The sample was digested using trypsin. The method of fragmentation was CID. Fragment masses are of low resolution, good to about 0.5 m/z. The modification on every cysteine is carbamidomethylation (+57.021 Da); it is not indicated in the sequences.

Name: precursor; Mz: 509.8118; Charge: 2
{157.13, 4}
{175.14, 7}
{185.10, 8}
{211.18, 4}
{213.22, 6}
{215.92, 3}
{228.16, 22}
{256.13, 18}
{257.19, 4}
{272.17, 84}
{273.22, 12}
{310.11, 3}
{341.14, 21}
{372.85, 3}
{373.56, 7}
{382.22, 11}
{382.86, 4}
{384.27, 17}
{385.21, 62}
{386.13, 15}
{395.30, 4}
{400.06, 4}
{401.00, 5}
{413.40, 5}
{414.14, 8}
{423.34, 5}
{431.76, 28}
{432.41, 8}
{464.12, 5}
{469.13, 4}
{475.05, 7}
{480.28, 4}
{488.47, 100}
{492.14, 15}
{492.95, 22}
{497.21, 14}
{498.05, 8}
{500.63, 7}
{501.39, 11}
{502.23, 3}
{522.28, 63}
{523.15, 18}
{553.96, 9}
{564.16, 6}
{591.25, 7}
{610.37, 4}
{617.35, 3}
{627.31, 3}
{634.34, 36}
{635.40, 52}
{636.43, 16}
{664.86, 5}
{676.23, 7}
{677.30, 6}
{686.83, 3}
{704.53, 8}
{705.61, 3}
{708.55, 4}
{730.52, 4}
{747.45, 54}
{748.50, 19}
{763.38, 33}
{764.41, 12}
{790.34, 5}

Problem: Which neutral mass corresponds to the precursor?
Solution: Multiplying (m/z − 1.00728) by 2 gives a neutral mass of 1017.609 Da.

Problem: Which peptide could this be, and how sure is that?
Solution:
1. [Carbamyl]-LVQIHIPR | 0.90

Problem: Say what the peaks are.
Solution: 175.14 y(1)+, 228.16 a(2)+, 256.13 b(2)+, 272.17 y(2)+, 382.22 y(6)++, 384.27 b(3)+, 385.21 y(3)+, 386.13 y(3)+ M+1, 431.76 y(7)++, 480.28 b(4)-NH3+, 497.21 b(4)+, 522.28 y(4)+, 523.15 y(4)+ M+1, 634.34 b(5)+, 635.40 y(5)+, 636.43 y(5)+ M+1, 747.45 b(6)+, 748.50 b(6)+ M+1, 763.38 y(6)+, 764.41 y(6)+ M+1

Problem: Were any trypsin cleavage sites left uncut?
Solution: No.

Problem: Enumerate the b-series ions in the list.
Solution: b2, b3, b4, b5 and b6.

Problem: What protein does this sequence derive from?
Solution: Alpha-1-antitrypsin 1-2 (Serpina1b, P22599), residues 301 to 308.